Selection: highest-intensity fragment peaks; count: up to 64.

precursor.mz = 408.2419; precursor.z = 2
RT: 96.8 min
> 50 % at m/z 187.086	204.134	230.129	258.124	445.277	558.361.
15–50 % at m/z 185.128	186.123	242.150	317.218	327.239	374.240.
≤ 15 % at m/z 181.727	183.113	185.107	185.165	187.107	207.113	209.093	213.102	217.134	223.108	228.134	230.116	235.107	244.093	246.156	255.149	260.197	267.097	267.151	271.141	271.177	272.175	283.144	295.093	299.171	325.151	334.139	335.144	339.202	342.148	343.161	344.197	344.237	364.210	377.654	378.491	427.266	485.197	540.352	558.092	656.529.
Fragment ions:
204.134	y2
317.218	y3
374.240	y4
445.277	y5
558.361	y6
258.124	b2
186.123	y2-18
187.107	y2-17
364.210	y7-17^2
230.129	a2
185.128	internal IA
228.134	internal GIG
242.150	internal IAG
299.171	internal AGIG
Likeliest peptide: AWIAGIGK
How sure: very strong, 99%
Could also be: nothing close
PTMs: none | Elemental formula: C39H62N10O9 | Theoretical neutral mass: 814.4701 Da | Precursor mass error: -1.1 ppm | Matched intensity: 65% | Taxon: Chlorobaculum tepidum | Order not fixed by the main ion series: A1-W2, G7-K8

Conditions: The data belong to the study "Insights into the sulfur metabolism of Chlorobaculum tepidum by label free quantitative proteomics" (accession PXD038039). In terms of species, the sample is from Chlorobaculum tepidum TLS. Cleavage enzyme: trypsin. Ion dissociation was performed by HCD.